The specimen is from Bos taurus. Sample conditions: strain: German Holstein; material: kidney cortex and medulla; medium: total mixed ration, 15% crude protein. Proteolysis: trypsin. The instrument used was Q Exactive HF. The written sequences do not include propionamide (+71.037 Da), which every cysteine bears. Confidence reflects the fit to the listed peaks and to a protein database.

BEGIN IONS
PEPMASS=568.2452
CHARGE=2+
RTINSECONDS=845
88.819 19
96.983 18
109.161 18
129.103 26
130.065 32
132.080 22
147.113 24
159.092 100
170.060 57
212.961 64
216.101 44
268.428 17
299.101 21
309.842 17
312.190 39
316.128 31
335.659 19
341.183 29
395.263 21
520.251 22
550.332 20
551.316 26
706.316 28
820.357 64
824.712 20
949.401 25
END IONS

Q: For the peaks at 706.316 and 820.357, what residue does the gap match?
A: The separation is 114.041, consistent with asparagine (N) at residue mass 114.043.

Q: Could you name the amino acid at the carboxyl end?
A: Lysine (K)

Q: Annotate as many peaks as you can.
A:
y1: 147.113
y4: 520.251
y6: 706.316
y7: 820.357
y8: 949.401
b2: 316.128
y1-H2O: 129.103
immonium W: 159.092

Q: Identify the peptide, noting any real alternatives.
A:
* WENGECAQK (confident)

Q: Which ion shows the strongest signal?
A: m/z 159.092, ion immonium W, the immonium ion of tryptophan.